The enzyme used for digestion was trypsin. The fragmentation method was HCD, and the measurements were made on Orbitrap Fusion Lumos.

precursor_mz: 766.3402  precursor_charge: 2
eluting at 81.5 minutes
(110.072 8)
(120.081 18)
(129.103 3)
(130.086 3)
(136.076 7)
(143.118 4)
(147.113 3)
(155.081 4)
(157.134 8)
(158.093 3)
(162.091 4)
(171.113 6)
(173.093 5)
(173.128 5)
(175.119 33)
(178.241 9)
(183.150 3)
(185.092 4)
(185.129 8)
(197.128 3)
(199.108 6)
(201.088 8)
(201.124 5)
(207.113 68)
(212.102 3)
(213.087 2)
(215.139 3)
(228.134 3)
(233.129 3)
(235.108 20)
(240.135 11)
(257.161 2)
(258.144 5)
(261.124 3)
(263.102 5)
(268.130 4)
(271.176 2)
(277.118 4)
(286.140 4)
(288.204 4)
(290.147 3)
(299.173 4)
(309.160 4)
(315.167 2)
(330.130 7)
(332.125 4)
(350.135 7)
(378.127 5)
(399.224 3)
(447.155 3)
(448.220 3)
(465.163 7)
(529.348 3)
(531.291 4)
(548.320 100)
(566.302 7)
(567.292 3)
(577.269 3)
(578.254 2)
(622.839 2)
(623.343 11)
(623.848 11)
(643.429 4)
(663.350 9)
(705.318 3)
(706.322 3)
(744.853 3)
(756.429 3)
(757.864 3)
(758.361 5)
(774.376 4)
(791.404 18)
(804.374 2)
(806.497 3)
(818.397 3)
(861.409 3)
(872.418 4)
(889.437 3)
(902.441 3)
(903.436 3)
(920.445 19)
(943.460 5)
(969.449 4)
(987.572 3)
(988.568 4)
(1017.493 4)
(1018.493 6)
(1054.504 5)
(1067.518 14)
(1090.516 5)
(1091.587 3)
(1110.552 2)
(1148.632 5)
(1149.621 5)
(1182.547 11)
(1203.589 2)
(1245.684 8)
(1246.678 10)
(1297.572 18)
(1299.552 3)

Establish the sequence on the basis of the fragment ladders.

The precursor is at m/z 766.3402, its charge is 2+, and its neutral mass is 1530.666 Da.

y series, read from the C-terminus, starting from water plus a proton (19.018):
y1 175.119: +156.101 = R
y2 288.204: +113.085 = L/I
y4 548.320: +260.116 = possibly L/I + M(+15.99), or P + Y
y5 663.350: +115.030 = D
y6 791.404: +128.054 = Q
y7 920.445: +129.041 = E
y8 1067.518: +147.073 = F
y9 1182.547: +115.029 = D
y10 1297.572: +115.025 = D
From the final y ion to the full peptide (MH+): 234.10 = possibly A + Y, or F + S, or H + P

b ladder, starting at 1.007 for a proton, read from the N-terminus:
b2 235.108: +234.101 = possibly A + Y, or F + S, or H + P
b3 350.135: +115.027 = D
b4 465.163: +115.028 = D

So far the sequence reads [234.101 Da]DDFEQD[260.116 Da]LR, with masses in place of the unread parts. Leu and Ile weigh the same, so both are written L.

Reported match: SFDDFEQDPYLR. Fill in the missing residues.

234.101: SF, 234.100 by calculation
260.116: PY, 260.116 by calculation
Total: 1530.663 Da calculated, 1530.666 Da from the precursor.

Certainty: confident, 99%
Explained peaks: 175.12 y1 +R, 288.20 y2 +L, 548.32 y4 +PY, 663.35 y5 +D, 791.40 y6 +Q, 920.45 y7 +E, 1067.52 y8 +F, 1182.55 y9 +D, 1297.57 y10 +D, 235.11 b2 +SF, 350.14 b3 +D, 465.16 b4 +D, 158.09 y1-NH3, 271.18 y2-NH3, 531.29 y4-NH3, 774.38 y6-NH3, 902.44 y7-H2O, 332.13 b3-H2O, 447.16 b4-H2O, 207.11 a2, 185.09 internal DP-CO, 213.09 internal DP, 233.13 internal PY-CO, 261.12 internal PY, 263.10 internal FD, 277.12 internal FE, 378.13 internal FDD, 120.08 immonium F, 136.08 immonium Y